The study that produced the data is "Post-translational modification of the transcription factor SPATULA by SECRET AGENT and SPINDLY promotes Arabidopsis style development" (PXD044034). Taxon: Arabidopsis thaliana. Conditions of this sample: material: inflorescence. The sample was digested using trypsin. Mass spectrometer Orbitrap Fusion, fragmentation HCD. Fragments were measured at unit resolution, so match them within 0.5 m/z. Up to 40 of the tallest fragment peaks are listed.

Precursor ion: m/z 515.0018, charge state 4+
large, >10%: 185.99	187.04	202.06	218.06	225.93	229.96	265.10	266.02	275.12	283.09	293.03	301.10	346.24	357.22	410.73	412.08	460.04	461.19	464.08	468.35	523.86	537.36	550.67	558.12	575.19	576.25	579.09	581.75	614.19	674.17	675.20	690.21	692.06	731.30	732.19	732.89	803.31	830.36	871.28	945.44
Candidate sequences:
1) YEN[Deamidated]GKYDIKDVGVDNAGAK (0.90)
Chemical formula: C89H137N23O33
Bonds covered: 13 of 18
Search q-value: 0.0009
Taxon: Escherichia coli
Neutral mass: 2055.978 Da
What each peak is: 265.10 is a2, 575.19 is y6, 731.30 is y8, 275.12 is y3, 460.04 is y5, 346.24 is y4, 945.44 is y10, 293.03 is b2, 576.25 is y6 isotope, 830.36 is y9, 732.19 is y8 isotope, 732.89 is y14^2+ or b13-H2O^2+, 218.06 is y2, 674.17 is y7, 550.67 is y16^3+, 461.19 is y5 isotope, 614.19 is b10^2+ or b17^3+, 871.28 is b7, 537.36 is y11^2+